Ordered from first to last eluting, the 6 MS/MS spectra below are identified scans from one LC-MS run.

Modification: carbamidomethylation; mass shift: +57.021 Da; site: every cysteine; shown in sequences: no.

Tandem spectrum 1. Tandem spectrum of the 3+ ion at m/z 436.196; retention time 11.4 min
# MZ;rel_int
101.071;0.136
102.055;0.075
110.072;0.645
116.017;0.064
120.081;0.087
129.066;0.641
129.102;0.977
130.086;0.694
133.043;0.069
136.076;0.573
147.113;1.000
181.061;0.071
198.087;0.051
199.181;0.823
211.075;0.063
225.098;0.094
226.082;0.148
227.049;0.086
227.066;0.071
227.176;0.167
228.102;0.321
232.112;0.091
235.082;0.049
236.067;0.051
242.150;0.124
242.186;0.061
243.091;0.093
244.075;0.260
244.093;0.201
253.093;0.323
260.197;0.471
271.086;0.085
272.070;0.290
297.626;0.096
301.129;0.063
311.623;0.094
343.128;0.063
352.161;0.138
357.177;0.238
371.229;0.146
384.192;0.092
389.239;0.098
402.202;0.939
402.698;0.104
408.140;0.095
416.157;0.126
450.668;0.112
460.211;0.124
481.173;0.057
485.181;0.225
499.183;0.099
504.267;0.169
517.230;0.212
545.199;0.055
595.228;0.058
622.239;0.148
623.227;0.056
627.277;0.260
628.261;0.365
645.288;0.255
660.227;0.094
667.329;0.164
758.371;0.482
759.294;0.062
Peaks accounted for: {"y1": 147.113, "y2": 260.197, "y3": 389.239, "y4": 504.267, "y5": 667.329, "y6^2": 402.698, "y7^2": 460.211, "y1-H2O": 129.102, "y1-NH3": 130.086, "y2-H2O": 242.186, "y3-H2O": 371.229, "b2-H2O": 271.086, "b2-NH3": 272.070, "b4-H2O": 485.181, "b5-H2O": 622.239, "b5-NH3": 623.227, "b5-H2O^2": 311.623, "b7-H2O^2": 450.668, "a1": 101.071, "int. VDH": 352.161, "int. YN(deam)E": 408.140, "int. DHY": 416.157, "int. HYN(deam)E": 545.199, "immonium E": 102.055, "immonium H": 110.072, "immonium C(cam)": 133.043, "immonium Y": 136.076}
Top candidate: QCVDHYN(deam)EIK - almost certain
Protein match: NADH dehydrogenase [ubiquinone] 1 alpha subcomplex subunit 10, mitochondrial (Ndufa10, Q99LC3); Position in protein: 182-191; Order taken from the database: Q1-V3

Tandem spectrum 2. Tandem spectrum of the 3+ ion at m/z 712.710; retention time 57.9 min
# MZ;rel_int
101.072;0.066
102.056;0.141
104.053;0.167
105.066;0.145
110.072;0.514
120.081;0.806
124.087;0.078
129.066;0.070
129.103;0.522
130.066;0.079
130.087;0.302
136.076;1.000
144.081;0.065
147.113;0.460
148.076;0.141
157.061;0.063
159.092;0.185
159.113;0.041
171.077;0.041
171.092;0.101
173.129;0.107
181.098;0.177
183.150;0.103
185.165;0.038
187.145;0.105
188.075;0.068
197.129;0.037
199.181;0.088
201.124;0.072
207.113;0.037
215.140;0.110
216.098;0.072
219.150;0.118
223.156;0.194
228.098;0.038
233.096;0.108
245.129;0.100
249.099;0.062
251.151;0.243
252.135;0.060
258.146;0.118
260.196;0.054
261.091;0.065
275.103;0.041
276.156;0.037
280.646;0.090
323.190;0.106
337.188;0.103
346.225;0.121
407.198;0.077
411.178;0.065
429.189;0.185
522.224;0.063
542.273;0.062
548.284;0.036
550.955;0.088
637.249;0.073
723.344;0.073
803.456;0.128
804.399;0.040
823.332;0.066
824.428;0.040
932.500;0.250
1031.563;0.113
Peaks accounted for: {"y1": 147.113, "y2": 260.196, "y3^2": 187.145, "y6": 803.456, "y7": 932.500, "y8": 1031.563, "b3": 429.189, "b4": 542.273, "y1-H2O": 129.103, "y1-NH3": 130.087, "b2-NH3": 275.103, "b3-H2O": 411.178, "int. IT-H2O": 197.129, "int. IT": 215.140, "int. TN": 216.098, "int. HL-CO": 223.156, "int. HL": 251.151, "immonium Q": 101.072, "immonium E": 102.056, "immonium H": 110.072, "immonium F": 120.081, "immonium Y": 136.076}
Top candidate: YQHLITNSFVECNRLLK as its M+1 isotope - almost certain
Protein match: E3 ubiquitin-protein ligase ARIH1 (Arih1, Q9Z1K5); Position in protein: 256-272; Order taken from the database: Y1-H3, I5-F9, C12-R14

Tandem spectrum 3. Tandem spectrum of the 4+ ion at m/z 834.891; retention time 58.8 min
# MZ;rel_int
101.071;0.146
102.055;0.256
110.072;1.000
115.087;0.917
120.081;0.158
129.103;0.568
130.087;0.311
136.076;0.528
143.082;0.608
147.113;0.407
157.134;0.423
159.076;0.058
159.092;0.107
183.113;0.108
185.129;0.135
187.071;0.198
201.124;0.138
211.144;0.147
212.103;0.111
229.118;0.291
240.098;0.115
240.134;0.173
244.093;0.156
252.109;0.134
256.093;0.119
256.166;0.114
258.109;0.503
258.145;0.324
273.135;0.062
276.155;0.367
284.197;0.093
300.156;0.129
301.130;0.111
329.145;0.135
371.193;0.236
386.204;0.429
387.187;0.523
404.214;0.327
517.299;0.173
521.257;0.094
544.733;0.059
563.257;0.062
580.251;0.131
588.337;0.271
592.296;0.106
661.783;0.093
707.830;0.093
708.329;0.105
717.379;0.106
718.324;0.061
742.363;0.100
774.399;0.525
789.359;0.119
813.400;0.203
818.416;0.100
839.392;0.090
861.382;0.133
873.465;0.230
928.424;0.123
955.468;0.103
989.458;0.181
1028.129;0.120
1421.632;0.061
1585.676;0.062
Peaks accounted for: {"y1": 147.113, "y2": 276.155, "y3": 404.214, "y4": 517.299, "y5": 588.337, "y6": 717.379, "y7": 774.399, "y8": 873.465, "y18^3": 718.324, "b2": 143.082, "b3": 256.166, "b4": 371.193, "b8": 818.416, "b9": 955.468, "b11^2": 592.296, "b13^2": 707.830, "b14^2": 789.359, "y1-H2O": 129.103, "y1-NH3": 130.087, "y2-H2O": 258.145, "y3-H2O": 386.204, "y3-NH3": 387.187, "a2": 115.087, "int. AI-CO": 157.134, "int. DA-CO": 159.076, "int. AI": 185.129, "int. DA": 187.071, "int. ID-CO": 201.124, "int. ID": 229.118, "int. QE-H2O": 240.098, "int. NE": 244.093, "int. HN": 252.109, "int. QE": 258.109, "int. YH-CO": 273.135, "int. AID": 300.156, "int. YH": 301.130, "immonium Q": 101.071, "immonium E": 102.055, "immonium H": 110.072, "immonium Y": 136.076, "b13^2 13C": 708.329}
Top candidate: AAIDAGYRHIDCAYVYHNENEVGEAIQEK as its M+1 isotope - highly likely
Protein match: Aldo-keto reductase family 1 member B7 (Akr1b7, P21300); Position in protein: 34-62; Order taken from the database: A5-R8, I10-D11, C12-A13, V15-E21

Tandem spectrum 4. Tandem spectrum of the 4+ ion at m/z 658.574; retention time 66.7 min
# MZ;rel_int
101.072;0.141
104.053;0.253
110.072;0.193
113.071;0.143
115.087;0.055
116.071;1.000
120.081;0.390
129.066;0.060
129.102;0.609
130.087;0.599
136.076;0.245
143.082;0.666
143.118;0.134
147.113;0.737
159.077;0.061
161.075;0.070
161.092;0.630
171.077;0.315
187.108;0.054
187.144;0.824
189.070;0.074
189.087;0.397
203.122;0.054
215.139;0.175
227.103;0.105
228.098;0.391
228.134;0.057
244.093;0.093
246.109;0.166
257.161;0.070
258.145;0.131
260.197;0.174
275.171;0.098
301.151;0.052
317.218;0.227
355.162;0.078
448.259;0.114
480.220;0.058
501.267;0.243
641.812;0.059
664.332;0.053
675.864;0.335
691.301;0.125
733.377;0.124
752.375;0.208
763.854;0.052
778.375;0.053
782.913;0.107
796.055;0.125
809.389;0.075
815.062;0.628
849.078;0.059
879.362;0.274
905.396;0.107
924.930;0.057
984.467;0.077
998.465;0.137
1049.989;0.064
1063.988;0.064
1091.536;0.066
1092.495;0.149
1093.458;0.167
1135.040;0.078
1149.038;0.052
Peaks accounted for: {"y1": 147.113, "y2": 260.197, "y3": 317.218, "y4": 448.259, "y12^2": 675.864, "y13^2": 733.377, "y14^2": 782.913, "y21^3": 752.375, "y22^3": 796.055, "y23^3": 815.062, "b2": 189.087, "b3": 246.109, "b21^2": 1092.495, "y1-H2O": 129.102, "y1-NH3": 130.087, "b2-H2O": 171.077, "b3-H2O": 228.098, "a2": 161.092, "int. AA-CO": 115.087, "int. AA": 143.082, "int. TG": 159.077, "int. GM-CO": 161.075, "int. GM": 189.070, "int. NL": 228.134, "immonium M": 104.053, "immonium F": 120.081}
Top candidate: STGMSSRSGTDVDAANLRETFMGLK - highly likely
Order taken from the database: S1-T2, S5-D11, A14-F21

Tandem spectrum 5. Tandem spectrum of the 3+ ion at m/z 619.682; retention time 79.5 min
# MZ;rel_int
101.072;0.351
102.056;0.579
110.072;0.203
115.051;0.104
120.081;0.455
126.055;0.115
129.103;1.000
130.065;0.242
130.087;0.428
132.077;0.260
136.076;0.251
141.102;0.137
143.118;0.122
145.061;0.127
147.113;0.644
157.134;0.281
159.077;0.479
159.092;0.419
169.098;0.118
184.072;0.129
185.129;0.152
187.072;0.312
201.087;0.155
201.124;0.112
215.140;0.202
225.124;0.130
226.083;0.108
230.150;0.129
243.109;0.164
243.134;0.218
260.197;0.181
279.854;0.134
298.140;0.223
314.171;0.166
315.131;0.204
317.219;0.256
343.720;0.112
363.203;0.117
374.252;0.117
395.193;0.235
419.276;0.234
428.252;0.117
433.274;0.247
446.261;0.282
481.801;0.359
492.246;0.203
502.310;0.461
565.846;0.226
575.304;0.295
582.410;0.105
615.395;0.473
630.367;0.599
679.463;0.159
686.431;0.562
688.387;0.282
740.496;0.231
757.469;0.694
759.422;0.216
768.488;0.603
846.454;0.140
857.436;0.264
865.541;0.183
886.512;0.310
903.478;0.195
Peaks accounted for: {"y1": 147.113, "y3": 374.252, "y4": 502.310, "y5": 615.395, "y6": 686.431, "y6^2": 343.720, "y7": 757.469, "y8": 886.512, "b2": 187.072, "b3": 315.131, "b8": 857.436, "y1-H2O": 129.103, "y1-NH3": 130.087, "y2-NH3": 201.124, "b16-H2O^2": 846.454, "a2": 159.077, "int. LAE": 314.171, "immonium Q": 101.072, "immonium E": 102.056}
Top candidate: DAQTKLAELEAALQRAK as its M+1 isotope - almost certain
Protein match: Keratin, type II cytoskeletal 8 (Krt8, P11679); Position in protein: 354-370; Order taken from the database: D1-A2, T4-E8, R15-A16

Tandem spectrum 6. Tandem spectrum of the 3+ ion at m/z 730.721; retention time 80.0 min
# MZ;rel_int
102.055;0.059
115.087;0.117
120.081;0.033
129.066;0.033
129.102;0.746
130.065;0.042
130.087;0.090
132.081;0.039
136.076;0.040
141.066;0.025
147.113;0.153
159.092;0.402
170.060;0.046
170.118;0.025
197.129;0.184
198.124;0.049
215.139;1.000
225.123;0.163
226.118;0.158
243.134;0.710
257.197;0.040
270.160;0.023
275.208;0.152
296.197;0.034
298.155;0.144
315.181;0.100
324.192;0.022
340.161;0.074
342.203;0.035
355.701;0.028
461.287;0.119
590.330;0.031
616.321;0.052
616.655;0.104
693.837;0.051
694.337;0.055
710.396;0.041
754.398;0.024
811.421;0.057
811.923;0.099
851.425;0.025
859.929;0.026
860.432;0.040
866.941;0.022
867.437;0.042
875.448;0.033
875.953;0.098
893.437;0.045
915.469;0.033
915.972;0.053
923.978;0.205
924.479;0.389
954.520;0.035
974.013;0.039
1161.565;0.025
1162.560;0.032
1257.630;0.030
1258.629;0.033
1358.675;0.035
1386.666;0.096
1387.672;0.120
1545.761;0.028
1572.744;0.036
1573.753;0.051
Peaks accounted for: {"y1": 147.113, "y2": 275.208, "y3": 461.287, "y4": 590.330, "y7": 893.437, "y12^2": 754.398, "y13^2": 811.421, "y14^2": 875.448, "y15^2": 923.978, "y15^3": 616.321, "b2": 243.134, "b3": 342.203, "y1-H2O": 129.102, "y1-NH3": 130.087, "y2-H2O": 257.197, "y14-NH3^2": 866.941, "y15-NH3^2": 915.469, "b2-H2O": 225.123, "b3-H2O": 324.192, "a1": 102.055, "a2": 215.139, "int. VP": 197.129, "int. PQ-CO": 198.124, "int. PQ": 226.118, "int. WK": 315.181, "int. PQN": 340.161, "int. PQNLTR": 710.396, "immonium W": 159.092, "y15^3 13C": 616.655, "y13^2 13C": 811.923, "y14-NH3^2 13C": 867.437, "y14^2 13C": 875.953, "y15-NH3^2 13C": 915.972, "y15^2 13C": 924.479}
Top candidate: ELVPQNLTRLMSSEEWKK as its M+2 isotope - almost certain
Protein match: Unconventional myosin-VIIb (Myo7b, Q99MZ6); Position in protein: 1956-1973; Order taken from the database: E1-L2, L7-M11, S12-E14

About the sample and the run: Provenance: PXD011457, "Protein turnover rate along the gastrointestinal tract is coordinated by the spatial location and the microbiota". Material from Mus musculus was analysed. Digestion was done with trypsin. For these spectra the fragmentation method was HCD.